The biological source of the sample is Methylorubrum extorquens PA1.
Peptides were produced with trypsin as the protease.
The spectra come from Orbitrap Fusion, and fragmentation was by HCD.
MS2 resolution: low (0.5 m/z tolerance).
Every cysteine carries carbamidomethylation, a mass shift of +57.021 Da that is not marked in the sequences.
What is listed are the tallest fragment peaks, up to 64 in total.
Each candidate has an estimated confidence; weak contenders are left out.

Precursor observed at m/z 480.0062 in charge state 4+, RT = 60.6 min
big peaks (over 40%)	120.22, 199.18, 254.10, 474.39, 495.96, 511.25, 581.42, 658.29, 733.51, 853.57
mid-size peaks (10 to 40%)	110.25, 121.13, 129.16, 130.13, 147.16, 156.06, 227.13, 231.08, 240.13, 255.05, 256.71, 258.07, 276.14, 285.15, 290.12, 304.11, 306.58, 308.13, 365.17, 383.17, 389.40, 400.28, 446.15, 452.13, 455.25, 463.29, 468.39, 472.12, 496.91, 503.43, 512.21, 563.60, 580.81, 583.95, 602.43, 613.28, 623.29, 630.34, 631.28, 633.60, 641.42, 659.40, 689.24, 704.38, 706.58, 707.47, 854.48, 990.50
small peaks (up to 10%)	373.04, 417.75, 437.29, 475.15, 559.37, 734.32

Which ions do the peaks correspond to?
y1 147.16, y2 276.14, y4 472.12, y5 559.37, y7 853.57, y8 990.50, y8^2 495.96, y10^2 580.81, b2 254.10, b3 383.17, b4 511.25, b5 658.29, y2-18 258.07, b3-18 365.17, a1 or y1-18 129.16, y4-17 or b8-18^2 455.25, y11^2 or a5 630.34, immonium F 120.22, b4 M+1 512.21, b5 M+1 659.40, y7 M+1 854.48

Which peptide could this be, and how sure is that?
RPEQFVGIHFFSPVEK (0.99)

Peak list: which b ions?
b2, b3, b4 and b5.

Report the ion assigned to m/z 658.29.
The ion b5 accounts for m/z 658.29: the first 5 residues (RPEQF), charge 1+.